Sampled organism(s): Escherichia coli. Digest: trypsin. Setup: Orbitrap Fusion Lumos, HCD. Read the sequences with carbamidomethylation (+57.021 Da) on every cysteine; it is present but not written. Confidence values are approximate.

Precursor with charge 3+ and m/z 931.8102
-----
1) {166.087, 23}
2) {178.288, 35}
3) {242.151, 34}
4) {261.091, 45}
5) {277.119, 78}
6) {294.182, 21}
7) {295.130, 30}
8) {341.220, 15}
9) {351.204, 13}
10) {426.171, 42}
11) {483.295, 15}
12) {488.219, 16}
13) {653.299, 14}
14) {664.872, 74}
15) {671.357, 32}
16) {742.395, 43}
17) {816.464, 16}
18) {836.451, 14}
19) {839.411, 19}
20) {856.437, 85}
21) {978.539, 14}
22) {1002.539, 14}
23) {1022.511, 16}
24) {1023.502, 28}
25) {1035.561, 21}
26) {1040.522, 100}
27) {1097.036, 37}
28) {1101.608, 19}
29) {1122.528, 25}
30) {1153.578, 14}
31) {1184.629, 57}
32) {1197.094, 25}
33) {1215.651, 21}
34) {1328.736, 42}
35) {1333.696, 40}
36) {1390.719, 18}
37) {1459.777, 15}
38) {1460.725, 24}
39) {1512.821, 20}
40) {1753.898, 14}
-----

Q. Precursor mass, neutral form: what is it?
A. 2792.409 Da = 3 × (m/z − 1.00728).

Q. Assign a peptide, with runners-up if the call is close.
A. LQVAAGMANPSPPVGPALGQQGVNIMEF
Estimated probability: 0.99

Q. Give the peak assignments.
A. 166.087 -> y1; 242.151 -> b2; 261.091 -> internal ME; 277.119 -> y2-H2O; 294.182 -> internal PPV; 295.130 -> y2; 341.220 -> b3; 351.204 -> internal PPVG; 426.171 -> y3; 483.295 -> b5; 488.219 -> internal NIME; 653.299 -> y5; 671.357 -> b7; 742.395 -> b8; 839.411 -> b9-NH3; 856.437 -> b9; 1022.511 -> b11-H2O; 1023.502 -> b11-NH3; 1040.522 -> b11; 1122.528 -> y10; 1333.696 -> b14; 1390.719 -> b15; 1460.725 -> y14; 1753.898 -> y17

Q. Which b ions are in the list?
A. b2, b3, b5, b7, b8, b9, b11, b14 and b15.

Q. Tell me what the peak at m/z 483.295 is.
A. The signal at m/z 483.295 corresponds to b5, namely the first 5 residues (LQVAA), charge 1+.

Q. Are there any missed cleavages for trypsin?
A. None present.